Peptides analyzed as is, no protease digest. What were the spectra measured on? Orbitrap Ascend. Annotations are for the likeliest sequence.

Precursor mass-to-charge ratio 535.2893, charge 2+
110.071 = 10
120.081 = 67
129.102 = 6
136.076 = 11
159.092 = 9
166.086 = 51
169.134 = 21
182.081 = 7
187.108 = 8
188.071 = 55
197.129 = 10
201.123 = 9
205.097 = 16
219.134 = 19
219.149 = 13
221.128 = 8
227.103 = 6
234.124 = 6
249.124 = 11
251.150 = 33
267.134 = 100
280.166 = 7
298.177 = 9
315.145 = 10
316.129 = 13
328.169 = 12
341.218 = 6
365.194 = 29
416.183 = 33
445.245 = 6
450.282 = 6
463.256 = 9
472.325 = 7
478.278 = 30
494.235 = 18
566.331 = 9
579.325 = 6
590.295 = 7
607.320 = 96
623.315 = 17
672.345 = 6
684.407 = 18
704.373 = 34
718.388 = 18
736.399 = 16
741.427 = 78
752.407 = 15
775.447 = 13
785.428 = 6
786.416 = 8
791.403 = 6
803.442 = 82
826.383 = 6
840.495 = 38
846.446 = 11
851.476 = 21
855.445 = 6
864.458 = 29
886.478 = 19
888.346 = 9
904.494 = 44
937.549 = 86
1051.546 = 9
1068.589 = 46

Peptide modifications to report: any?
The answer is no.

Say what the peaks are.
166.086	y1 +F
267.134	y2 +T
463.256	y4 +PV
251.150	b2 +IH
365.194	b3 +N
478.278	b4 +I
607.320	b5 +E
704.373	b6 +P
803.442	b7 +V
904.494	b8 +T
249.124	y2-H2O
445.245	y4-H2O
590.295	b5-NH3
785.428	b7-H2O
786.416	b7-NH3
886.478	b8-H2O
450.282	a4
579.325	a5
775.447	a7
169.134	internal-PV-CO
197.129	internal-PV
201.123	internal-VT
227.103	internal-EP
280.166	internal-PVT-H2O
298.177	internal-PVT
494.235	internal-HNIE
110.071	immonium H
120.081	immonium F

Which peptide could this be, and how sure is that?
IHNIEPVTF
Estimated confidence: 0.99